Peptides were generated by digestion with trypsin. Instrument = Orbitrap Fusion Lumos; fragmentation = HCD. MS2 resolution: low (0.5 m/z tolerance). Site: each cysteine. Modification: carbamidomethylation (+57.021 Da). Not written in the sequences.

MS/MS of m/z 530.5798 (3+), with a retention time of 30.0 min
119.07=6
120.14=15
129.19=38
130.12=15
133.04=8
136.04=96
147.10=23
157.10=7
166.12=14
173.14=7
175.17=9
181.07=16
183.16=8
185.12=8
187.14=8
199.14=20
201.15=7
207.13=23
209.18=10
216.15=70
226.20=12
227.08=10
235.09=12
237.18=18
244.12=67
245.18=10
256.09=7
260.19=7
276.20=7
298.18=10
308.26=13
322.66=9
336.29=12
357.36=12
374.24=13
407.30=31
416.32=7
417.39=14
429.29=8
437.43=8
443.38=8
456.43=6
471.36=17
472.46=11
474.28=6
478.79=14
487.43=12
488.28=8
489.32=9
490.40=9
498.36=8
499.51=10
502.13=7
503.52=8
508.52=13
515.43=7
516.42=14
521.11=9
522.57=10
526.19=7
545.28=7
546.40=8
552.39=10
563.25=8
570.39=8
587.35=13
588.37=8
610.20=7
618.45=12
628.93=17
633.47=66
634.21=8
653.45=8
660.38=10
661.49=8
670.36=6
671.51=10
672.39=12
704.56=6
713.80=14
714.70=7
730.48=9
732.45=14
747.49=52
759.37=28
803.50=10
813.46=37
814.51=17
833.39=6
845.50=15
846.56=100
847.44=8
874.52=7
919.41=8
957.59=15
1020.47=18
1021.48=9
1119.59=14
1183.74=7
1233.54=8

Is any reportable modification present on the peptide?
No.

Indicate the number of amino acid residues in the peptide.
Peptide length = 14 residues.

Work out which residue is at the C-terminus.
The residue is lysine (K).

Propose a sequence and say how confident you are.
YAVHVTCGDDDIPK
Estimated probability: 0.99
Next best: none

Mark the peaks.
129.19  y1-H2O
136.04  imm. Y
147.10  y1
207.13  a2
226.20  y2-H2O
235.09  b2
244.12  y2
336.29  b6^2
357.36  y3
407.30  b7-H2O^2
416.32  b7^2
471.36  b4
587.35  y5
628.93  y11^2
653.45  b6-H2O
671.51  b6
759.37  y7
919.41  y8
1020.47  y9
1021.48  y9 iso1
1119.59  y10
1233.54  b11

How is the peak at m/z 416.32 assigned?
The signal at m/z 416.32 corresponds to b7^2, namely the first 7 residues (YAVHVTC), charge 2+.

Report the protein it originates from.
Calponin-homology (CH) domain-containing protein (A0A913WYH0), residues 935 to 948 (shared; other genes: 1).

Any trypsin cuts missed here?
None.